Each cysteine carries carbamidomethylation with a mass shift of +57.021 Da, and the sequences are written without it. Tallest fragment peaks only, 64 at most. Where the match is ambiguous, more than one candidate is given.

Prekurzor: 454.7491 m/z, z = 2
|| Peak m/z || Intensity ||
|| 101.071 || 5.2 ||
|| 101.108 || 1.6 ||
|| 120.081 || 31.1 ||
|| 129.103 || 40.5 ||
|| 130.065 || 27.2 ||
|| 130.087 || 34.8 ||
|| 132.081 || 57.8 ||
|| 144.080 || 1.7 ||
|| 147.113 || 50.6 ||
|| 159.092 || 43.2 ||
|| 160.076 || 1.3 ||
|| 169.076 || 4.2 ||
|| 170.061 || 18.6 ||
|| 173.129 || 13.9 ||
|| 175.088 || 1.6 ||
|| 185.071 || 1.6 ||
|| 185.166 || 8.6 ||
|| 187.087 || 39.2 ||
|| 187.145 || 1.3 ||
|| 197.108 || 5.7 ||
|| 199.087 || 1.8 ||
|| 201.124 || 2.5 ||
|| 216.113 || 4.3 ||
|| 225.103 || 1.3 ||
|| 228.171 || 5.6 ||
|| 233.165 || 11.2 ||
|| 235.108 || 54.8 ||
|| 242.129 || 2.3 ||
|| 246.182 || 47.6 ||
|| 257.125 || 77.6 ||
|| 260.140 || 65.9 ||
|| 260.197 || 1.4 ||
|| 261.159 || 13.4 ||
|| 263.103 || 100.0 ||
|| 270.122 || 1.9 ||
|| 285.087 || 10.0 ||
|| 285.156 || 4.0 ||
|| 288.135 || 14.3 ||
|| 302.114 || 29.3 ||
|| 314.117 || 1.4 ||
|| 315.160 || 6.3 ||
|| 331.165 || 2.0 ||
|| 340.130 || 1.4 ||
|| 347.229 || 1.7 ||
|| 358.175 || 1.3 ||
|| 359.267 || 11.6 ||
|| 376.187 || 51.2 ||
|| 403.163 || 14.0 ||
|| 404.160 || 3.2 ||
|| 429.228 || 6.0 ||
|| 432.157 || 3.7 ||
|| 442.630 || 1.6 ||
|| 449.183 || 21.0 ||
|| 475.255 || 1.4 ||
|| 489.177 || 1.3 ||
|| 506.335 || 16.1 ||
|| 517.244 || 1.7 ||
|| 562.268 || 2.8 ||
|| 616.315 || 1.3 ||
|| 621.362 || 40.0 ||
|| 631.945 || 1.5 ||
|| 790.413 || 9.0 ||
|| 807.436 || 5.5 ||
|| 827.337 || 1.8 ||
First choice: TWDFLVK
Estimated probability: 0.99
Molecular formula: C45H65N9O11
Monoisotopic mass: 907.4804 Da
Error: +3.6 ppm
Intensity explained: 49%
Backbone bonds with an ion: 6 of 6
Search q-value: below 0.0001
Residues the ladder does not order: none
Labelled peaks:
imm. K: 101.108
imm. F: 120.081
y1-H2O: 129.103
y1-NH3: 130.087
y1: 147.113
imm. W: 159.092
y2-H2O: 228.171
y2: 246.182
a2: 260.140
b2-H2O: 270.122
b2: 288.135
y3: 359.267
internal DFL: 376.187
b3: 403.163
internal WDF: 449.183
internal DFLV: 475.255
y4: 506.335
internal WDFL: 562.268
y5: 621.362
y6-NH3: 790.413
y6: 807.436

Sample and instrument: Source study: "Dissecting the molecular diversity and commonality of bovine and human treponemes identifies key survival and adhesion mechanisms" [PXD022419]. The sample: material: cell pellet. Proteins were proteolysed with trypsin. Acquisition instrument: Q Exactive.